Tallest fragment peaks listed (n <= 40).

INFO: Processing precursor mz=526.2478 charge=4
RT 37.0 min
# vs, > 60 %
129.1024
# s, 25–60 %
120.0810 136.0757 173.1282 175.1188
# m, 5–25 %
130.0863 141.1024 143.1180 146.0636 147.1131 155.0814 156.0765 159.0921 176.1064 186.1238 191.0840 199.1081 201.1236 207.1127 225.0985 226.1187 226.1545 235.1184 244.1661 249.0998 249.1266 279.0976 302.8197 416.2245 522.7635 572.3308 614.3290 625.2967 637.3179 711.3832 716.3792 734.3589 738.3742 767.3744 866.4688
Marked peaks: 136.0757 -> immonium Y, 175.1188 -> y1, 191.0840 -> a2, 416.2245 -> y4, 522.7635 -> y9²⁺, 572.3308 -> y5, 637.3179 -> y12²⁺, 734.3589 -> y14²⁺, 767.3744 -> y7-NH3
Proposed sequence: MSLSDTGHSAAPYPDRPGSR
Probability correct: 90%
Molecular formula: C87H136N28O31S
Mass error: -1.2 ppm
Intensity explained: 22%
Backbone bonds with an ion: 6 of 19
Measured neutral mass: 2100.962 Da
Stretches of unproven order: M1-T6, G7-H8, S9-A11, P12-D15, P17-S19

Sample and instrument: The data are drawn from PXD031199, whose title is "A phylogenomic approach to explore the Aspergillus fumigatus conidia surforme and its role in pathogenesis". Conditions of this sample: material: conidial surface peptides (trypsin shaving); medium: potato dextrose agar. Protein cleavage by trypsin. The instrument used was Q Exactive HF.